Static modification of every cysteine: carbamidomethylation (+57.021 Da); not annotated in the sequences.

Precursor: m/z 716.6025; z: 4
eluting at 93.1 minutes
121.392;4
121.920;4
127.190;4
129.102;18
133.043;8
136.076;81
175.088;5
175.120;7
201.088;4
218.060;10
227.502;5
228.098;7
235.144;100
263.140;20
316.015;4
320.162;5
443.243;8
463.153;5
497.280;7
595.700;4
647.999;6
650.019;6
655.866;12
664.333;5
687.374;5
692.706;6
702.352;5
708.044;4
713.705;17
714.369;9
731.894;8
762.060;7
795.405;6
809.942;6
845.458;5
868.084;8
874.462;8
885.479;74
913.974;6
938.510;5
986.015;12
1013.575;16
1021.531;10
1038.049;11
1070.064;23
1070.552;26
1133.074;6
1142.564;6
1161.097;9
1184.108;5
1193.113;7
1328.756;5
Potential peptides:
1) YVGCTGSPAGSHTIM(ox)W(ox)LKPTVNEVAR [medium]
Precursor neutral mass: 2862.381 Da
Assignments:
imm. C(cam) 133.043
imm. Y 136.076
y1 175.120
int GC 218.060
a2 235.144
b2 263.140
b3 320.162
y8++ 443.243
y11-H2O++ 655.866
y6 687.374
y19+++ 713.705
y22+++ 795.405
y14++ 845.458
y8 885.479
y15++ 913.974
y17++ 986.015
y9 1013.575
y18++ 1021.531
y19++ 1070.064
y21-H2O++ 1133.074
y22-NH3++ 1184.108
y11 1328.756

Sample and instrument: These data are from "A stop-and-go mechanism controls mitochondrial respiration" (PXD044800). The analysed material came from Saccharomyces cerevisiae. Experimental condition: material: mitochondria. Digestion protease: trypsin. Spectra were acquired on Orbitrap Exploris 480.